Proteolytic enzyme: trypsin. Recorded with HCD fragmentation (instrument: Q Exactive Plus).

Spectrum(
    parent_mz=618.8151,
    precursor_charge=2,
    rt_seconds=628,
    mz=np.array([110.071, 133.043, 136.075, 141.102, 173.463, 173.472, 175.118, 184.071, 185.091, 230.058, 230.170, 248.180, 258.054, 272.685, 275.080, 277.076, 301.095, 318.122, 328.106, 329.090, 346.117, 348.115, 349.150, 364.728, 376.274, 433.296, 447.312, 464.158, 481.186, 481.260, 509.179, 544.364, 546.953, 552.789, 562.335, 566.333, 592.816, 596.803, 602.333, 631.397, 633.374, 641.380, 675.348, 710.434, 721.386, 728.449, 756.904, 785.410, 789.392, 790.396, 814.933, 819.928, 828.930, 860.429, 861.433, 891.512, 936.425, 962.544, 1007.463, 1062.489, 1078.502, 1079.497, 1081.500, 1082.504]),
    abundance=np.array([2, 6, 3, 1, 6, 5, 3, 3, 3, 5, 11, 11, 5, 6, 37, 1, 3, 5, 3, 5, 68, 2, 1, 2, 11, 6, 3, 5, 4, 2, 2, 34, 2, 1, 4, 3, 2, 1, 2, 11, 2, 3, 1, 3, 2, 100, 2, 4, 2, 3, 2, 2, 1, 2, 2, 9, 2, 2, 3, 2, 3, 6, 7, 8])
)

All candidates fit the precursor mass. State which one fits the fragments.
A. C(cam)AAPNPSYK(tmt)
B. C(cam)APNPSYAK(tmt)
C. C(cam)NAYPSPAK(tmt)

Option: C; peptide: C(cam)NAYPSPAK(tmt).

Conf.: confident, 99%
Identified fragments: 376.274 y(1); 447.312 y(2); 544.364 y(3); 631.397 y(4); 728.449 y(5); 364.728 y(5)^2+; 891.512 y(6); 962.544 y(7); 275.080 b(2); 346.117 b(3); 509.179 b(4); 710.434 y(5)-18; 258.054 b(2)-17; 328.106 b(3)-18; 329.090 b(3)-17; 133.043 a(1); 318.122 a(3); 481.186 a(4); 185.091 PS internal; 349.150 NAY internal; 136.075 immonium Y; 230.170 intact tag